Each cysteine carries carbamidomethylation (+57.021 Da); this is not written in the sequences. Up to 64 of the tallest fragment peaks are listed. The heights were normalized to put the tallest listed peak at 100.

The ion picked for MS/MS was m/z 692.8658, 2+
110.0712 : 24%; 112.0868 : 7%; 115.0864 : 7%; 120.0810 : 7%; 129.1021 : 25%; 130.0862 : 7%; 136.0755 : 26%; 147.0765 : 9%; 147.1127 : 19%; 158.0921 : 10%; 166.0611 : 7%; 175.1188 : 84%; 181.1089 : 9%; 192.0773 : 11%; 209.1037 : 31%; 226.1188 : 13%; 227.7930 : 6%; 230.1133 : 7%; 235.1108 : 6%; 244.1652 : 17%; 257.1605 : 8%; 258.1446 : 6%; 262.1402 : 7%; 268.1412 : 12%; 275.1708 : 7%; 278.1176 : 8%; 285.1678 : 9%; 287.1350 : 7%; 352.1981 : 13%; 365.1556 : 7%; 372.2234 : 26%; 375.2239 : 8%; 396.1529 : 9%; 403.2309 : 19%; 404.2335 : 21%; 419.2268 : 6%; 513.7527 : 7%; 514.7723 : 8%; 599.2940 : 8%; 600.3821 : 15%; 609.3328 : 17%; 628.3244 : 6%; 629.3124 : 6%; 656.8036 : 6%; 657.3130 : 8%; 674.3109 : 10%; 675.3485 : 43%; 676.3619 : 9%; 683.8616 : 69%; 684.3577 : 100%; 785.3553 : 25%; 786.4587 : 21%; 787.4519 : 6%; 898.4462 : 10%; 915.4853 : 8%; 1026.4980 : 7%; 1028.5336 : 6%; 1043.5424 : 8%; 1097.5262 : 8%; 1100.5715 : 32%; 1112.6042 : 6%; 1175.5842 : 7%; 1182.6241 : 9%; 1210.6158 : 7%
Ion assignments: 684.3577 = prec-NH3^2; 175.1188 = y1; 683.8616 = prec-H2O^2; 1100.5715 = y11; 785.3553 = b8; 786.4587 = y7; 600.3821 = y5; 268.1412 = b2-NH3; 158.0921 = y1-NH3; 898.4462 = b9; 1182.6241 = a12; 285.1678 = b2; 1097.5262 = b11; 915.4853 = y8; 1043.5424 = y10; 599.2940 = b6; 112.0868 = immonium R-NH3; 1210.6158 = b12; 513.7527 = b10^2; 1026.4980 = b10
Top candidate: QRGGAEGELQALR
P(correct): 99%
Calculated mass: 1383.7219 Da; Share of listed intensity explained: 47%; Observed mass: 1383.717 Da; Order not shown by the fragments: Q1-R2, G4-A5, G7-E8

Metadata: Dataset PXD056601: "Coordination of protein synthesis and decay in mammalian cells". Species sampled: Mus musculus. The proteins were cleaved with trypsin. Instrument: Orbitrap Exploris 480 (fragmentation by HCD).